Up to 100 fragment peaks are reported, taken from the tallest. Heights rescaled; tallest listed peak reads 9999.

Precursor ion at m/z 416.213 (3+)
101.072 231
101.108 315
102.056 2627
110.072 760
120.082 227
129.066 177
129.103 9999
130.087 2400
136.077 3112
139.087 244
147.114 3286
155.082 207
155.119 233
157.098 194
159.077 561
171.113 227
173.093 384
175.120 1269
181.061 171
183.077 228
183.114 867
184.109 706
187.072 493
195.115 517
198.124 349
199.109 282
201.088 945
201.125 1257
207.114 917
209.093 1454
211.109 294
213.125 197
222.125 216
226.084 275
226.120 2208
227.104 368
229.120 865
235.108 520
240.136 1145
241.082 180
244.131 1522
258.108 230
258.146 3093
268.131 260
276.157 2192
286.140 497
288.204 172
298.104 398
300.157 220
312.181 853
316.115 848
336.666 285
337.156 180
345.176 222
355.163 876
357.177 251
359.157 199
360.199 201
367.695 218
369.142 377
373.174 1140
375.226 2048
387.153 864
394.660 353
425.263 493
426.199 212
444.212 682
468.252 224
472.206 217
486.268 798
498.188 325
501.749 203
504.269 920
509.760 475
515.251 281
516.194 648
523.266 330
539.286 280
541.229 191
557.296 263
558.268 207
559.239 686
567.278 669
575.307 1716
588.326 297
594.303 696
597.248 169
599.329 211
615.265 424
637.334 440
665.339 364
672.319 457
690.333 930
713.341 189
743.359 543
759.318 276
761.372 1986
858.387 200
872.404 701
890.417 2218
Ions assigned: 147.114 = y1, 276.157 = y2, 375.226 = y3, 504.269 = y4, 575.307 = y5, 690.333 = y6, 761.372 = y7, 890.417 = y8, 509.760 = y9²⁺, 567.278 = y10²⁺, 229.120 = b2, 557.296 = b5, 672.319 = b6, 336.666 = b6²⁺, 743.359 = b7, 872.404 = b8, 129.103 = y1-H2O, 130.087 = y1-NH3, 258.146 = y2-H2O, 337.156 = y6-NH3²⁺, 558.268 = y10-H2O²⁺, 211.109 = b2-H2O, 468.252 = b4-H2O, 539.286 = b5-H2O, 201.125 = a2, 258.108 = internal ADA, 298.104 = internal EAD-H2O, 300.157 = internal AEV, 316.115 = internal EAD, 355.163 = internal DKE-H2O, 373.174 = internal DKE, 387.153 = internal EADA, 444.212 = internal DKEA, 101.108 = imm K, 102.056 = imm E
Plausible peptides:
#1 IDKEADAEVEK | 99%
Modifications: none | Theoretical neutral mass: 1245.6089 Da | Intensity explained: 58% | Backbone bonds with an ion: 10 of 10 | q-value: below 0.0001 | Protein: V-type proton ATPase subunit G (VMA10, Q59U85) | Protein positions: 66-76

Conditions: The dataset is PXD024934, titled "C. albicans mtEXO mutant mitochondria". This sample is of Candida albicans origin. The sample: material: isolated mitochondria; extract: FASP trypsin digest. Enzymatic digestion was performed using trypsin. Fragment spectra were generated by HCD and measured on LTQ Orbitrap Elite.